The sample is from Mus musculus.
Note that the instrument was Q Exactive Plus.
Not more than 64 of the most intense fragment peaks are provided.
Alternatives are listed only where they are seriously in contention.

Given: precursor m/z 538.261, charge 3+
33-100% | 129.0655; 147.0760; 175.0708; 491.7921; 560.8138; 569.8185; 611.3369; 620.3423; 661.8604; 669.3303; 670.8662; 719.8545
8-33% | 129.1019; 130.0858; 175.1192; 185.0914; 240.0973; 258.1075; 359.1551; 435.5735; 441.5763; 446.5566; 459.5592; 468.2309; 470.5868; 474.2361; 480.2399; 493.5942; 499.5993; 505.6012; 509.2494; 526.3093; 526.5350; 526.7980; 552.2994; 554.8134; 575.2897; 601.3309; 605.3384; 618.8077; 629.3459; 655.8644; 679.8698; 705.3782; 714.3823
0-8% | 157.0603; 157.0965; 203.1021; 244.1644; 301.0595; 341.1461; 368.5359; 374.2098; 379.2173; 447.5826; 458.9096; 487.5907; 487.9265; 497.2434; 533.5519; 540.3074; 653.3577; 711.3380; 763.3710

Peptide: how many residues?
Its length is 14 residues.

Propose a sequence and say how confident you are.
SSTTSS(+79.97)PKRPSLER (99%)

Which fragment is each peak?
a2	147.08
b2-H2O	157.06
int(PS-CO)	157.10
b2	175.07
y1	175.12
int(PS)	185.09
int(TT)	203.10
b3-H2O	258.11
b4-H2O	359.16
y6++	379.22
y11+++	446.56
y12+++	480.24
y8++	491.79
p-H3PO4+++	505.60
y13+++	509.25
y9-H3PO4++	526.31
y10-H3PO4++	569.82
y9++	575.29
y5	601.33
y10++	618.81
y11-H3PO4++	620.34
y11++	669.33
y13-H3PO4++	714.38
y13++	763.37